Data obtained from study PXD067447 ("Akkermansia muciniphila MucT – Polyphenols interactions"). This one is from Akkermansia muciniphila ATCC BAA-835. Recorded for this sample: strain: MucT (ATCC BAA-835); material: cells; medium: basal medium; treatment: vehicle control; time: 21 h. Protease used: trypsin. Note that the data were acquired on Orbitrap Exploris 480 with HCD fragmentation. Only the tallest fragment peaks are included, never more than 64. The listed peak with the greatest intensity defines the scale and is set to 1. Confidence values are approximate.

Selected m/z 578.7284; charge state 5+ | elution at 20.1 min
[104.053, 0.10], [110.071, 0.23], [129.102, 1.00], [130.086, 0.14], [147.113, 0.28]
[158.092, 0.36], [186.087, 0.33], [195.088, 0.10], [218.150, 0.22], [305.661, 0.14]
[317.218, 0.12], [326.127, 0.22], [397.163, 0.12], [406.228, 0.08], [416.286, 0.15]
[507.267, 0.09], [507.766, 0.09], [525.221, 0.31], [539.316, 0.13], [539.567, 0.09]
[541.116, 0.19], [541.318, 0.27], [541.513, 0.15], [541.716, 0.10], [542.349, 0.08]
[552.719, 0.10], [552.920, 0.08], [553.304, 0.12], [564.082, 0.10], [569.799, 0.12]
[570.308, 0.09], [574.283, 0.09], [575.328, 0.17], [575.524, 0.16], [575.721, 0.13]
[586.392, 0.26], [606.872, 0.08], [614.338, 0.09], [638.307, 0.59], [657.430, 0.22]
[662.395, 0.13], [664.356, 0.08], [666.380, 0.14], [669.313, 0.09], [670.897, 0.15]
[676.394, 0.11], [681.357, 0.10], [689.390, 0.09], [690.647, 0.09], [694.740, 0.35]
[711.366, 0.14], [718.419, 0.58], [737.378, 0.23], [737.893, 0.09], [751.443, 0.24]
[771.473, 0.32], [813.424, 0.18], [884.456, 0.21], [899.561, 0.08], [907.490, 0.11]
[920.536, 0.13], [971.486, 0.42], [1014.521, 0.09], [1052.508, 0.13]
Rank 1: MGHAGAIVAGGKGTAAAKQEALKNAGIVVAK (99%)
PTMs: none | Elemental formula: C125H217N39O37S | Theoretical neutral mass: 2888.6018 Da | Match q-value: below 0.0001 | Protein match: Succinate--CoA ligase [ADP-forming] subunit alpha (sucD, B2UMH4) | Position in protein: 247-277
Peak assignments: y1 = 147.113; y2 = 218.150; y3 = 317.218; y4 = 416.286; y6 = 586.392; y7 = 657.430; y8 = 771.473; y9 = 899.561; y11++ = 542.349; y12++ = 606.872; y13++ = 670.897; y19++ = 920.536; y22+++ = 694.740; y23+++ = 718.419; y24+++ = 751.443; y29^5 = 541.116; b3 = 326.127; b4 = 397.163; b6 = 525.221; b7 = 638.307; b8 = 737.378; b17++ = 711.366; b22+++ = 664.356; y1-H2O = 129.102; y1-NH3 = 130.086; precursor-NH3^5 = 575.328; int(NA-CO) = 158.092; int(NA) = 186.087; int(GH) = 195.088; imm. M = 104.053; imm. H = 110.071; y29^5 iso1 = 541.318; y29^5 iso2 = 541.513; y29^5 iso3 = 541.716; precursor-NH3^5 iso1 = 575.524; precursor-NH3^5 iso2 = 575.721